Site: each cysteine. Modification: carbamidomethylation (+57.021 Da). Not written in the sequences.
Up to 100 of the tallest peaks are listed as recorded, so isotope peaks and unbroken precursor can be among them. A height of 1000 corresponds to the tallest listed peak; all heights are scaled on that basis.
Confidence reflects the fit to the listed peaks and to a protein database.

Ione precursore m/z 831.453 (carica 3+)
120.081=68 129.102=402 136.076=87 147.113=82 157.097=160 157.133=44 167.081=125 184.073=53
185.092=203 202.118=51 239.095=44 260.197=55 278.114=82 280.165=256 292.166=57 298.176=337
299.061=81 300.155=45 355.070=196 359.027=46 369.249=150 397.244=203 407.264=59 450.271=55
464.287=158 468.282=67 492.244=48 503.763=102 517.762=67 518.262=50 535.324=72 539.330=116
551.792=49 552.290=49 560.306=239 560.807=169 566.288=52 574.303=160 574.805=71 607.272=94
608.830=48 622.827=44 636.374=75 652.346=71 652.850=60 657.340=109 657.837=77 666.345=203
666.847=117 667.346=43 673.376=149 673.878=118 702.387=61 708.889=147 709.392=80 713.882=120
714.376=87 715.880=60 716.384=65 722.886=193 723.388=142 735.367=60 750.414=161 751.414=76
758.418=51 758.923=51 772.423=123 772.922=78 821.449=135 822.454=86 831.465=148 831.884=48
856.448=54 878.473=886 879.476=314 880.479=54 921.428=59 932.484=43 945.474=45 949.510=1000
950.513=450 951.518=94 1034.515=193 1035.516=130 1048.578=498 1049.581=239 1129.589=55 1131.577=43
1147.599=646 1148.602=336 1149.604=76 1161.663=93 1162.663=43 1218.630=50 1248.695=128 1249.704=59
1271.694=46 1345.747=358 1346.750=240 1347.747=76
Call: KYAEDKDALLPSLVAGANTAGFIK
Estimated confidence: firm
Molecular formula: C113H182N28O35
Bond coverage: 20 of 23
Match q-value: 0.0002
Residues the ladder does not order: K1-Y2, A3-E4, D7-A8
Fragment annotation:
147.113,y1
260.197,y2
407.264,y3
464.287,y4
535.324,y5
636.374,y6
750.414,y7
821.449,y8
878.473,y9
949.510,y10
1048.578,y11
1161.663,y12
1248.695,y13
1345.747,y14
673.376,y14²⁺
292.166,b2
492.244,b4
607.272,b5
735.367,b6
921.428,b8
1034.515,b9
517.762,b9²⁺
1147.599,b10
574.303,b10²⁺
622.827,b11²⁺
666.345,b12²⁺
722.886,b13²⁺
772.423,b14²⁺
129.102,y1-H2O
932.484,y10-NH3
1129.589,b10-H2O
657.340,b12-H2O²⁺
713.882,b13-H2O²⁺
157.097,internal-PS-CO
167.081,internal-PS-H2O
185.092,internal-PS
280.165,internal-LPS-H2O
298.176,internal-LPS
300.155,internal-DAL
397.244,internal-PSLV
468.282,internal-PSLVA
120.081,imm. F
136.076,imm. Y
518.262,b9²⁺ M+1
574.805,b10²⁺ M+1
657.837,b12-H2O²⁺ M+1
666.847,b12²⁺ M+1
667.346,b12²⁺ M+2
673.878,y14²⁺ M+1
723.388,b13²⁺ M+1
751.414,y7 M+1
772.922,b14²⁺ M+1
822.454,y8 M+1
879.476,y9 M+1
880.479,y9 M+2
950.513,y10 M+1
951.518,y10 M+2
1035.516,b9 M+1
1049.581,y11 M+1
1148.602,b10 M+1
1149.604,b10 M+2
1162.663,y12 M+1
1249.704,y13 M+1
1346.750,y14 M+1
1347.747,y14 M+2

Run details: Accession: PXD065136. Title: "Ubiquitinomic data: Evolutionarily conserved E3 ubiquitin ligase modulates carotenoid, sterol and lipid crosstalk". Origin (species): Phaffia rhodozyma. Sample details: strain: CBS 6938; material: cells; time: 12 h culture; extract: K-ε-GG ubiquitin remnant peptide enrichment. Protein cleavage by trypsin. Tandem mass spectra were obtained on Q Exactive HF-X by means of HCD fragmentation.